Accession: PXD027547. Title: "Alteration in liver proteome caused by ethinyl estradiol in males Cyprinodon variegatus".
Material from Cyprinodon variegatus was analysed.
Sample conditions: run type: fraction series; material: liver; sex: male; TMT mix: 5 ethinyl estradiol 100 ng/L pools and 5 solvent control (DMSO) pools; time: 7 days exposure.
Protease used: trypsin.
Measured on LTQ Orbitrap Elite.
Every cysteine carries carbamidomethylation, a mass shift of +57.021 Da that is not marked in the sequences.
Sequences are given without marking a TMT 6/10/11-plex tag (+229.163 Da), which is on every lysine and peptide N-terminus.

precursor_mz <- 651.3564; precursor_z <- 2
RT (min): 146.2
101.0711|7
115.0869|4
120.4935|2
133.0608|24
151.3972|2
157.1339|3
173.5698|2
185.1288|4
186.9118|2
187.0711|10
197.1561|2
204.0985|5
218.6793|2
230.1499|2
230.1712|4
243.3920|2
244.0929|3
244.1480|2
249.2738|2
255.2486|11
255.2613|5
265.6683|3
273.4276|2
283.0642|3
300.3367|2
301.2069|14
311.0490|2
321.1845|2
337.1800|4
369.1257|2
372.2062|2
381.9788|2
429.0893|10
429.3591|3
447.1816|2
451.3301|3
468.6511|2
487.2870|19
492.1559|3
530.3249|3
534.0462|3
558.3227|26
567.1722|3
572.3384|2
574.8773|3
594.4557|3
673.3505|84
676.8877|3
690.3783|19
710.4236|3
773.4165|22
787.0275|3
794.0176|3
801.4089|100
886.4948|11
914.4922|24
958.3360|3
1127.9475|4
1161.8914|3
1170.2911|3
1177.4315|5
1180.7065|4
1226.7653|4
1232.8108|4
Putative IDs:
- AWADQIIAAN (99%)
Modifications: only the fixed ones
Chemical formula: C56[13C]4H93N14[15N]O17
Theoretical neutral mass: 1300.6978 Da
Error: +0.3 ppm
Matched intensity: 69%
Cleavages seen: 8 of 9
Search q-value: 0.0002
Observed mass: 1300.698 Da
Fragment assignments: 133.0608 = y1+, 204.0985 = y2+, 301.2069 = b1+, 487.2870 = b2+, 558.3227 = b3+, 673.3505 = b4+, 801.4089 = b5+, 914.4922 = b6+, 187.0711 = y2-NH3+, 530.3249 = a3+, 773.4165 = a5+, 886.4948 = a6+, 157.1339 = internal-IA-CO, 185.1288 = internal-IA, 244.0929 = internal-DQ, 101.0711 = imm Q, 230.1712 = whole tag